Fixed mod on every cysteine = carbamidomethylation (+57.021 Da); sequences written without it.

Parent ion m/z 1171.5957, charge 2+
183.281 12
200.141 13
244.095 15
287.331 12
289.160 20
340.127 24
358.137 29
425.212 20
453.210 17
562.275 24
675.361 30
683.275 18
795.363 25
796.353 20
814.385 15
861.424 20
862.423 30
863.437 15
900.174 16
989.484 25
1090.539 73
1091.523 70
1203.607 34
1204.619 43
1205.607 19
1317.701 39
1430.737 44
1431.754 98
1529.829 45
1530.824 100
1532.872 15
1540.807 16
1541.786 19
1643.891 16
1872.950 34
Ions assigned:
- 289.160: y2 +NR
- 562.275: y4 +CI
- 675.361: y5 +L
- 861.424: y7 +GE
- 989.484: y8 +Q
- 1090.539: y9 +T
- 1203.607: y10 +L
- 1430.737: y12 +NL
- 1529.829: y13 +V
- 244.095: b2 +EN
- 358.137: b3 +N
- 340.127: b3-H2O
- 453.210: b4-H2O
- 683.275: b6-NH3
- 795.363: b7-H2O
- 796.353: b7-NH3
- 1204.619: y10+i
Candidate: ENNIDNIVNLLTQGELCINR, probability 0.99
Chemical formula: C97H164N30O35S
Bond coverage: 11 of 19
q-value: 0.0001
Measured neutral mass: 2341.177 Da
Order not shown by the fragments: E1-N2, I4-I7, N9-L10, G14-E15, C17-I18, N19-R20

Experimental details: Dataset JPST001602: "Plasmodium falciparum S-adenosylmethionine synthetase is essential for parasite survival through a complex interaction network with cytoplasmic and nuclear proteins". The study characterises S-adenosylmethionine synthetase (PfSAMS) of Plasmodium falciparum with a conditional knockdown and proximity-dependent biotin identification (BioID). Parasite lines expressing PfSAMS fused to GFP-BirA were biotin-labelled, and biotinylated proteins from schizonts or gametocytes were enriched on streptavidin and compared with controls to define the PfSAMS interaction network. Sample details: organism: Plasmodium falciparum; strain: NF54; extract: streptavidin pull-down of biotinylated proteins; method: nanoLC-MS/MS Orbitrap Exploris 480 DDA positive mode. Peptides were generated by digestion with trypsin. How were the ions fragmented? By HCD.